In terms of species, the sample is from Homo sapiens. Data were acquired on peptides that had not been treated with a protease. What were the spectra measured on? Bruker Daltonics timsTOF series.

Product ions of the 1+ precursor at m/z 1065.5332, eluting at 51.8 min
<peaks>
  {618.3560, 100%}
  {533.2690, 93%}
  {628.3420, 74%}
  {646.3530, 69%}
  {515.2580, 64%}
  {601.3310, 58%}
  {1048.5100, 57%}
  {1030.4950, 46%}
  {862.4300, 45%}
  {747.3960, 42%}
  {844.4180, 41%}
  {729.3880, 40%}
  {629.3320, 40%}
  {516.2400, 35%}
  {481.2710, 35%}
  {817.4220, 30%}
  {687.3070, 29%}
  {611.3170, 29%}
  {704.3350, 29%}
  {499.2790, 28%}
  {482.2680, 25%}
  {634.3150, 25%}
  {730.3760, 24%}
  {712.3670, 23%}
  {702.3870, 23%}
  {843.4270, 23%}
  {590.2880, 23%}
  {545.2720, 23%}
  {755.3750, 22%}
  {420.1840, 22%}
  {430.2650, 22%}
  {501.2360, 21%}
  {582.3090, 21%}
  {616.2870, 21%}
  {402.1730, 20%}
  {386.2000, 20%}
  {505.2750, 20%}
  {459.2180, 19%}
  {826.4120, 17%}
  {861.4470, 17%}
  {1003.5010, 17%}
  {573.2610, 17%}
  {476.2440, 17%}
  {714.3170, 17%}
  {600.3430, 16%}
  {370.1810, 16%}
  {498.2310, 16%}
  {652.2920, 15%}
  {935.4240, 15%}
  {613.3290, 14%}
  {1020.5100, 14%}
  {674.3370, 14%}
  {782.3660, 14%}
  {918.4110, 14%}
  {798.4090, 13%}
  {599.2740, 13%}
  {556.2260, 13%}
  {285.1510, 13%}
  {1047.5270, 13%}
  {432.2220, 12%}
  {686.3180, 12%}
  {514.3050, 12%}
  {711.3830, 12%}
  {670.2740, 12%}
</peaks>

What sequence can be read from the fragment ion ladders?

A neutral mass of 1064.526 Da follows from the precursor at m/z 1065.5332 with charge 1+.

y-ion series, C-terminus onward, starting at 19.018 (water plus a proton):
y(n) 420.1840: +401.1662 = a gap (residues unknown)
y(n) 590.2880: +170.1040 = perhaps A + V, or G + L/I (order unknown)
y(n) 704.3350: +114.0470 = N
y(n) 817.4220: +113.0870 = L/I
From the end of the y ladder to the whole peptide (MH+): 248.11 = perhaps F + T (order unknown)

Reading the b ions from the N-terminus, with a proton (1.007) as the start:
b(n) 476.2440: +475.2367 = a gap (residues unknown)
b(n) 533.2690: +57.0250 = G
b(n) 646.3530: +113.0840 = L/I
b(n) 747.3960: +101.0430 = T
b(n) 861.4470: +114.0510 = N
Remaining mass between the last b ion and MH+ - H2O: 186.08 = W

These singly charged ions give only part of the sequence: [248.11]LNGLTNW. Mass does not tell L from I, so L stands for either.

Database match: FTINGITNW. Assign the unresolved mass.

- FT: calculated 248.116, observed 248.11
Calculated mass 1064.529 Da; observed 1064.526 Da.

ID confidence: 99%
Assignments: 285.1510 ING internal, 386.2000 TING internal, 402.1730 y3-H2O, 420.1840 y3, 459.2180 b4-NH3, 476.2440 b4, 505.2750 a5, 515.2580 b5-H2O, 516.2400 b5-NH3, 533.2690 b5, 573.2610 y5-NH3, 590.2880 y5, 618.3560 a6, 628.3420 b6-H2O, 629.3320 b6-NH3, 646.3530 b6, 686.3180 y6-H2O, 687.3070 y6-NH3, 704.3350 y6, 729.3880 b7-H2O, 730.3760 b7-NH3, 747.3960 b7, 817.4220 y7, 843.4270 b8-H2O, 844.4180 b8-NH3, 861.4470 b8, 1047.5270 precursor-H2O, 1048.5100 precursor-NH3